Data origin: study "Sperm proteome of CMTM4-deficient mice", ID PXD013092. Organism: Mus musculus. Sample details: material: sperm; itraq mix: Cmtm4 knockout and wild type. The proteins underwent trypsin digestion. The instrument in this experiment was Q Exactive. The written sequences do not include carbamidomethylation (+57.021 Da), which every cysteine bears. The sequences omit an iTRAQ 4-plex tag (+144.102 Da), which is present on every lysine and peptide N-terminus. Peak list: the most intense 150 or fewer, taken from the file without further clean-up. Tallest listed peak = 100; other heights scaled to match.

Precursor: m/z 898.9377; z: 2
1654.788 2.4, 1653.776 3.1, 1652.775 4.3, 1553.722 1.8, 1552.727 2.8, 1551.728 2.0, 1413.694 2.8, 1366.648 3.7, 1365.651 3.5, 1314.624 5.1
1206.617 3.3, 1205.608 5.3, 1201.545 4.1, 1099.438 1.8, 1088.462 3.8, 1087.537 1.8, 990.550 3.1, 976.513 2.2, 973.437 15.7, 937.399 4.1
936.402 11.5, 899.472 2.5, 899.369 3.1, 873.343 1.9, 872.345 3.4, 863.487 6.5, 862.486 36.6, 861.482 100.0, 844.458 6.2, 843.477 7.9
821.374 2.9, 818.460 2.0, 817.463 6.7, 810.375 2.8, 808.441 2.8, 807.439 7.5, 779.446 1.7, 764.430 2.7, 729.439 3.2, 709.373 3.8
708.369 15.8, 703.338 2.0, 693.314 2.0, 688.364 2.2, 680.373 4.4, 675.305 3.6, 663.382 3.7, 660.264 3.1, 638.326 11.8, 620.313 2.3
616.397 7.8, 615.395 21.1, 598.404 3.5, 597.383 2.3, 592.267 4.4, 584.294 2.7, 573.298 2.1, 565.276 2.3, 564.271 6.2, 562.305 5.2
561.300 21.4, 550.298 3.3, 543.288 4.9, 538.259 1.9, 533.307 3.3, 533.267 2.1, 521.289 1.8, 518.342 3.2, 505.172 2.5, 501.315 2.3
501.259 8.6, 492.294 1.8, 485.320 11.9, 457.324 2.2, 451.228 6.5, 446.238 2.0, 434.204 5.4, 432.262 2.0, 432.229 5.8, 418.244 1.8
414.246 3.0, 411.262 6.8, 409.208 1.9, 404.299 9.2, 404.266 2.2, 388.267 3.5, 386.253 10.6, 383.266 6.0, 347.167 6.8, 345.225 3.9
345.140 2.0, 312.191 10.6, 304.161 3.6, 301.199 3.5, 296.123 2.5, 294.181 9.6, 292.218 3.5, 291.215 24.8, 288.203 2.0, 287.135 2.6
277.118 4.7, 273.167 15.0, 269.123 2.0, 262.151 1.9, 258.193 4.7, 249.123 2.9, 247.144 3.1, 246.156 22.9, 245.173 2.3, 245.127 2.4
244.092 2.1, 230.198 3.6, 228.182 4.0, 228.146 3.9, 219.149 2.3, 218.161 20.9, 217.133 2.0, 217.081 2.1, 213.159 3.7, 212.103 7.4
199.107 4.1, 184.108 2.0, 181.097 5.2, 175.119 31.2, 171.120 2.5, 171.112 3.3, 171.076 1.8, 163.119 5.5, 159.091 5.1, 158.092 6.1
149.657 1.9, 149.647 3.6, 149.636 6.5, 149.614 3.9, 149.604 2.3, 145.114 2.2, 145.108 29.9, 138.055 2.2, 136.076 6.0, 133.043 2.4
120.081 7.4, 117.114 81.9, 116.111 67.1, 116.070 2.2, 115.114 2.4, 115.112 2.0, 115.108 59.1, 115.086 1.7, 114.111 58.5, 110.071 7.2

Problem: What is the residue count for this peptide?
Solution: 13 residues.

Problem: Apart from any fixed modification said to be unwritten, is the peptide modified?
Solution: No modifications to list.

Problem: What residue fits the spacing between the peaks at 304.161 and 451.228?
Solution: Gap of 147.067 observed, consistent with residue mass 147.068 for phenylalanine (F).

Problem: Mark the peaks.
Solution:
175.12	y1 +R
304.16	y2 +E
451.23	y3 +F
550.30	y4 +V
663.38	y5 +L
764.43	y6 +T
861.48	y7 +P
976.51	y8 +D
1205.61	y10 +TQ
1365.65	y11 +C
1551.73	y12 +W
246.16	b1 +T
592.27	b3 +WC
693.31	b4 +T
821.37	b5 +Q
936.40	b6 +D
158.09	y1-NH3
287.14	y2-NH3
434.20	y3-NH3
533.27	y4-NH3
843.48	y7-H2O
844.46	y7-NH3
1087.54	y9-NH3
675.31	b4-H2O
218.16	a1
564.27	a3
294.18	int. PTL-H2O
312.19	int. PTL
345.14	int. TQD
411.26	int. PTLV
505.17	int. CTQD
120.08	imm F
133.04	imm C(cam)
159.09	imm W
145.11	whole tag
114.11	reporter
115.11	reporter
115.11	reporter
115.11	reporter
116.11	reporter
117.11	reporter
565.28	a3 13C
862.49	y7 13C
863.49	y7 13C2
937.40	b6 13C
1206.62	y10 13C
1366.65	y11 13C
1552.73	y12 13C
1553.72	y12 13C2

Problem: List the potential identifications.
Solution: TWCTQDPTLVFER
Estimated probability: 0.99

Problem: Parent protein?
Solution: Bcl-2-like protein 15 (Bcl2l15, Q08ED0), residues 102 to 114.

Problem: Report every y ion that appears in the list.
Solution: y1, y2, y3, y4, y5, y6, y7, y8, y10, y11 and y12.

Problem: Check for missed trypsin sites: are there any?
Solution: No missed sites.

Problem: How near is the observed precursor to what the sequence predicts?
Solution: Theory gives m/z 898.9415; the error is then -4.3 ppm.